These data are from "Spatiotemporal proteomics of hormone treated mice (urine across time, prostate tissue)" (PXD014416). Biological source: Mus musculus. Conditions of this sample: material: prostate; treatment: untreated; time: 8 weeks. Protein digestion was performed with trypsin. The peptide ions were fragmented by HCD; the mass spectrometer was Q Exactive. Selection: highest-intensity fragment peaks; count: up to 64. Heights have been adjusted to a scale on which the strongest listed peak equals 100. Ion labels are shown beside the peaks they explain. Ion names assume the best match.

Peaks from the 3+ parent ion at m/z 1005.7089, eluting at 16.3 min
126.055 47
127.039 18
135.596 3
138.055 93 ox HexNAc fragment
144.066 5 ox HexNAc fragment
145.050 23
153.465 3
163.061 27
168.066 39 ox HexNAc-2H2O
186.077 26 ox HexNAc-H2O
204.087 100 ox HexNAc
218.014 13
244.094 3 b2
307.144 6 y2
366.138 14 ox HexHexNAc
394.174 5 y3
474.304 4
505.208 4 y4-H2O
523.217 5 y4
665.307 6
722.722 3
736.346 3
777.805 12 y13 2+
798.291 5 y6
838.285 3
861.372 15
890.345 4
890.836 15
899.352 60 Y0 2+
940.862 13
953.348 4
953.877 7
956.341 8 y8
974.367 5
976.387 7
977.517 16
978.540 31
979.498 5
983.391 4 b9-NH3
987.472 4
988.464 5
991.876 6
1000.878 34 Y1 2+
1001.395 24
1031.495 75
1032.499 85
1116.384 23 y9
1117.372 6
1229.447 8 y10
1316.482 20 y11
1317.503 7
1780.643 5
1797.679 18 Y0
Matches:
1) N(+1216.42)ETHSIC(+57.02)SAC(+57.02)DESC(+57.02)K picked at isotope +1 (highly likely, 90%)
Chemical formula: C113H184N24O65S3; Explained intensity: 50%; From protein: Protein disulfide isomerase Creld2 (Creld2, Q9CYA0); Residues: 188-202; Order taken from the database: N1-E2, T3-H4, S8-A9, C10-D11, C14-K15